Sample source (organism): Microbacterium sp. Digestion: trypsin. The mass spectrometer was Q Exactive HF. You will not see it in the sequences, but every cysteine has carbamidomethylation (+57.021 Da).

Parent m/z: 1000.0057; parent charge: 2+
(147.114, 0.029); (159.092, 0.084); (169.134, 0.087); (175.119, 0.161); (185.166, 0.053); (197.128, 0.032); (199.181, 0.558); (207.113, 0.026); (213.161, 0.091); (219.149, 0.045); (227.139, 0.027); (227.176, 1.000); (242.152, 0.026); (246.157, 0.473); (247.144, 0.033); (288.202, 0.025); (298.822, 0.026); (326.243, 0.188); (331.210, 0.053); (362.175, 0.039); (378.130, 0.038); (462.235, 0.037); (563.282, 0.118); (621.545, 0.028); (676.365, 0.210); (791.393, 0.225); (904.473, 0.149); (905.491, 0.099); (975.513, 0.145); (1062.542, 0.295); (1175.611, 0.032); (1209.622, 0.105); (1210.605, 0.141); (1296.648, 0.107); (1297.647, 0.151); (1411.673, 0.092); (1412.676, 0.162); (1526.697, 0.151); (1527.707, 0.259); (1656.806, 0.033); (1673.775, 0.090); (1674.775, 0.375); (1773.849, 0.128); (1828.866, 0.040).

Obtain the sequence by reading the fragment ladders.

The precursor ion at m/z 1000.0057 carries charge 2+, so its neutral mass is 1997.997 Da.

From a start of water plus a proton (19.018), the y ions read from the C-terminal end:
y1 175.119: +156.101 = R
y2 246.157: +71.038 = A
y4 462.235: +216.078 = a gap that could be D + T, or E + S
y5 563.282: +101.047 = T
y6 676.365: +113.083 = L/I
y7 791.393: +115.028 = D
y8 904.473: +113.080 = L/I
y9 975.513: +71.040 = A
y10 1062.542: +87.029 = S
y11 1209.622: +147.080 = F
y12 1296.648: +87.026 = S
y13 1411.673: +115.025 = D
y14 1526.697: +115.024 = D
y15 1673.775: +147.078 = F
MH+ minus the last y ion: 325.23 = an unresolved gap

b ladder, starting at 1.007 for a proton, read from the N-terminus:
b2 227.176: +226.169 = maybe L/I + L/I
b3 326.243: +99.067 = V

So far the sequence reads <gap 226.169>VFDDSFSALDLT<gap 216.078>AR, with masses in place of the unread parts. I and L are not distinguished.

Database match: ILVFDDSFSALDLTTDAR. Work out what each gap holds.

226.169 = IL (calculated 226.168)
216.078 = TD (calculated 216.075)
The peptide's calculated mass is 1997.995 Da.

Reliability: 99%
Peak identities: 175.119 (y1) | 185.166 (LV-CO internal) | 199.181 (a2) | 213.161 (LV internal) | 219.149 (VF-CO internal) | 227.176 (b2) | 246.157 (y2) | 247.144 (VF internal) | 326.243 (b3) | 362.175 (VFD internal) | 378.130 (FDD internal) | 462.235 (y4) | 563.282 (y5) | 676.365 (y6) | 791.393 (y7) | 904.473 (y8) | 975.513 (y9) | 1062.542 (y10) | 1209.622 (y11) | 1296.648 (y12) | 1297.647 (y12 13C) | 1411.673 (y13) | 1526.697 (y14) | 1527.707 (y14 13C) | 1673.775 (y15)